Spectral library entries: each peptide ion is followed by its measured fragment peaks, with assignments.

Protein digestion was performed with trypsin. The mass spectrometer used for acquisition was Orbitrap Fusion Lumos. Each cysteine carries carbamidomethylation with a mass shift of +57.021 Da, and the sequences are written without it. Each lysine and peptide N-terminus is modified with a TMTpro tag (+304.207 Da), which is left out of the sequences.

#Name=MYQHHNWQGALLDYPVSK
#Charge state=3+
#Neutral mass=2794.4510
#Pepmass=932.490
# ProductMz	rel_int	label
110.071	16	imm(H)
226.815	90
226.832	38
305.213	12	whole tag
436.251	13	b1
451.317	20	y1
501.247	20	b5^2
538.351	51	y2
544.270	18
558.270	56	b6^2
599.313	10	b2
616.340	9
623.390	11
637.307	18
637.416	14	y3
651.304	23	b7^2
701.339	15
715.339	47	b8^2
727.370	27	b3
734.470	100	y4
743.851	40	b9^2
765.365	23
770.851	15	b10-NH3^2
779.368	60	b10^2
821.907	14
835.907	30	b11^2
864.433	47	b4
892.443	14	b12^2
897.535	34	y5
949.967	49	b13^2
1001.482	17	b5
1012.561	27	y6
1031.997	9
1078.501	11
1115.531	9	b6
1125.640	9	y7
1238.726	11	y8
1317.678	11
1319.665	10
1825.876	10
Conf.: confident, 99%